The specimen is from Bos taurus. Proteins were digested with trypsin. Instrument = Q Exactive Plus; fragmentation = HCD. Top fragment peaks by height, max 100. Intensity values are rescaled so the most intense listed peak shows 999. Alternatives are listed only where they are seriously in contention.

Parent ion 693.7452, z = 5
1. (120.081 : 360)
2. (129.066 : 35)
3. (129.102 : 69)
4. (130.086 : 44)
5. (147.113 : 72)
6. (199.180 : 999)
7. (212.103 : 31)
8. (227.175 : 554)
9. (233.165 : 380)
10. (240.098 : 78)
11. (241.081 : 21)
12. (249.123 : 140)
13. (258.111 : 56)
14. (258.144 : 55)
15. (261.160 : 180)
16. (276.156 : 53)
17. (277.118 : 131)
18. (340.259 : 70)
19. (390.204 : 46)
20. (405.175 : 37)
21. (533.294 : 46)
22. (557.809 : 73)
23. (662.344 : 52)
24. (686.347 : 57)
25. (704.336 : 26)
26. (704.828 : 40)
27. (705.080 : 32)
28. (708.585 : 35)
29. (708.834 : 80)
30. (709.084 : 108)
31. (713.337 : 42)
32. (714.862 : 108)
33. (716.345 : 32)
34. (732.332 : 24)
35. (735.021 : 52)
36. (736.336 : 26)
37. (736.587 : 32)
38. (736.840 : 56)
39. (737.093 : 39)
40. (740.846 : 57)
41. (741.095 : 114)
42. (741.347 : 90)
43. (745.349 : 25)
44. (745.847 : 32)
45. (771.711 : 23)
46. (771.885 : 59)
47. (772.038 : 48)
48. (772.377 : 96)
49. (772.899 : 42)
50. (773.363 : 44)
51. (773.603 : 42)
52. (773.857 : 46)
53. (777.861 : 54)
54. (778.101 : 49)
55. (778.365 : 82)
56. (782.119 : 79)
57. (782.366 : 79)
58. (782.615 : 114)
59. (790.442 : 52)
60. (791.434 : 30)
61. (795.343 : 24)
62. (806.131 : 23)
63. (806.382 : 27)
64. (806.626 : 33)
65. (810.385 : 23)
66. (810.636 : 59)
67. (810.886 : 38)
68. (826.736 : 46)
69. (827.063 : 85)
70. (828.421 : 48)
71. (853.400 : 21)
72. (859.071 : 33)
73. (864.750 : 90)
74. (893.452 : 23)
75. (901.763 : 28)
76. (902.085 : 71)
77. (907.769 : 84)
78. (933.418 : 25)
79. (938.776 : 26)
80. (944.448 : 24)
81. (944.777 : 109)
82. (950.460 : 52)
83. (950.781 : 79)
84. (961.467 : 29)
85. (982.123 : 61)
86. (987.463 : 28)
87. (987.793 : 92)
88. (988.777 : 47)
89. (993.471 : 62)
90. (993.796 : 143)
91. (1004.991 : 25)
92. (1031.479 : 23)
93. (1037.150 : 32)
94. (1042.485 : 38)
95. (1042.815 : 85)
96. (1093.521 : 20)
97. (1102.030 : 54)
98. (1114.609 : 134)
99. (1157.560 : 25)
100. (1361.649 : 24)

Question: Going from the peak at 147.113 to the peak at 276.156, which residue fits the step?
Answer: The gap comes to 129.043. The residue that fits is glutamate (E), residue mass 129.043.

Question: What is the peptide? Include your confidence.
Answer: IIIFEQENFQGHSHELNGPC(+57.02)PNLKETGVEK
Assignment confidence: 0.99

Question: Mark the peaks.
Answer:
* 120.081 = imm. F
* 129.102 = y1-H2O
* 130.086 = y1-NH3
* 147.113 = y1
* 199.180 = a2
* 212.103 = int PN
* 227.175 = b2
* 233.165 = int IF-CO
* 240.098 = int EQ-H2O
* 249.123 = int FE-CO
* 258.111 = int EQ
* 258.144 = y2-H2O
* 261.160 = int IF
* 276.156 = y2
* 277.118 = int FE
* 340.259 = b3
* 390.204 = int IFE
* 405.175 = int FEQ
* 533.294 = y5
* 557.809 = y10(2+)
* 662.344 = y6
* 686.347 = y12(2+)
* 714.862 = y13(2+)
* 735.021 = y20(3+)
* 771.885 = y14(2+)
* 772.377 = b13(2+)
* 790.442 = y7
* 826.736 = y22(3+)
* 827.063 = y22(3+) M+1
* 828.421 = y15(2+)
* 864.750 = y23(3+)
* 907.769 = y24(3+)
* 950.460 = y25(3+)
* 961.467 = y17(2+)
* 993.471 = y26(3+)
* 993.796 = y26(3+) M+1
* 1004.991 = y18(2+)
* 1042.485 = y27(3+)
* 1042.815 = y27(3+) M+1
* 1093.521 = y20-NH3(2+)
* 1102.030 = y20(2+)
* 1114.609 = y10
* 1157.560 = y21-NH3(2+)

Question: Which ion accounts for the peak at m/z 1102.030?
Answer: The m/z 1102.030 peak is y20(2+), meaning the last 20 residues (GHSHELNGPCPNLKETGVEK), charge 2+.